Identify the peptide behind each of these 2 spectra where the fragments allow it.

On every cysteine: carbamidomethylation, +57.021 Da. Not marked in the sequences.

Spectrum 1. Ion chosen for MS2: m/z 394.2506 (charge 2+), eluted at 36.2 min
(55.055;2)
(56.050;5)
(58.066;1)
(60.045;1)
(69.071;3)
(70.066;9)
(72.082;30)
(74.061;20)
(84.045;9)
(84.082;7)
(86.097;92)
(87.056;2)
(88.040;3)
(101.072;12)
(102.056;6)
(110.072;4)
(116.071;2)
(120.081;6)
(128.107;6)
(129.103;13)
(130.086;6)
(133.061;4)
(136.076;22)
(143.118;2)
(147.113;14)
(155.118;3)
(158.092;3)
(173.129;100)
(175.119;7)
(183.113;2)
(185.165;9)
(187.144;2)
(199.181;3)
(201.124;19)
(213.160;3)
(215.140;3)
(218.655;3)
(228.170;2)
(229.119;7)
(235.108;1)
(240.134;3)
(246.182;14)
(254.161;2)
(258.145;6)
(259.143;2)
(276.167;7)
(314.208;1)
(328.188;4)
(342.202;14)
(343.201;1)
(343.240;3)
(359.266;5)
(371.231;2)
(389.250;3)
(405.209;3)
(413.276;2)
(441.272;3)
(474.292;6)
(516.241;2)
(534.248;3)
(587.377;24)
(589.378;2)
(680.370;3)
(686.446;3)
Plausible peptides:
1) TVLDIVK	tentative, 50%
2) TVIDLVK	tentative, 50%
Mass alone cannot separate the I and L versions.
Observed mass: 786.487 Da
Fragment ions (top candidate): 147.113 y(1), 246.182 y(2), 359.266 y(3), 474.292 y(4), 587.377 y(5), 686.446 y(6), 201.124 b(2), 314.208 b(3), 129.103 y(1)-18, 130.086 y(1)-17, 228.170 y(2)-18, 183.113 b(2)-18, 74.061 a(1), 173.129 a(2), 185.165 int VL-28, 213.160 int VL, 229.119 int LD, 328.188 int VLD, 342.202 int LDI, 441.272 int VLDI, 72.082 imm V, 84.082 imm K-17, 86.097 imm L/I, 88.040 imm D

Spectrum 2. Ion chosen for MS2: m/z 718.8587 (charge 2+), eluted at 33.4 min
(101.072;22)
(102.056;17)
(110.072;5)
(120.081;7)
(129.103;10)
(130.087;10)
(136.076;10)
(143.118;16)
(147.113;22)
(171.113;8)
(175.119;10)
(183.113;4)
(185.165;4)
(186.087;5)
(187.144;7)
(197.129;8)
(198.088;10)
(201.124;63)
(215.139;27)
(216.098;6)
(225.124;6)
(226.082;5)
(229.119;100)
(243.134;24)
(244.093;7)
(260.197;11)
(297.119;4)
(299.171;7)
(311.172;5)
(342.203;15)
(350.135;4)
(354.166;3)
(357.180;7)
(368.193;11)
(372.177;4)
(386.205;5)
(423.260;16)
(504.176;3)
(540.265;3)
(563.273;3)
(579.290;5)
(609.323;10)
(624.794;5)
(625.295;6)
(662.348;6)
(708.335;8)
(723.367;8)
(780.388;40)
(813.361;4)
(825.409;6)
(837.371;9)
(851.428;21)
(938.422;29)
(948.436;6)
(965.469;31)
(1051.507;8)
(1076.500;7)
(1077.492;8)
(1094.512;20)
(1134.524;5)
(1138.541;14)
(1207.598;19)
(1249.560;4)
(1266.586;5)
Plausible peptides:
1) AVQSITEEEFQR	firm, 99%
Modifications: none
Theoretical neutral mass: 1435.6943 Da
Matched intensity: 25%
Observed mass: 1435.703 Da
Order not fixed by the main ion series: A1-V2, E9-F10
Fragment ions: 175.119 y(1), 579.290 y(4), 708.335 y(5), 837.371 y(6), 938.422 y(7), 1051.507 y(8), 1138.541 y(9), 1266.586 y(10), 171.113 b(2), 299.171 b(3), 386.205 b(4), 1134.524 b(10), 1249.560 y(10)-17, 624.794 y(10)-18^2, 625.295 y(10)-17^2, 368.193 b(4)-18, 143.118 a(2), 101.072 imm Q, 102.056 imm E, 120.081 imm F
Probably co-isolated: VELENAGNGEYLK, 2+, precursor 718.36. Ions: 147.113 y(1), 229.119 b(2), 260.197 y(2), 342.203 b(3), 423.260 y(3), 609.323 y(5), 723.367 y(6), 780.388 y(7), 851.428 y(8), 965.469 y(9), 1094.512 y(10), 1207.598 y(11)

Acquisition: Apparently 1 µg total protein injected on a Q Exactive with a 12 cm column at room temperature; acetic acid may have been used in extraction. Protein cleavage by trypsin. These are HCD spectra.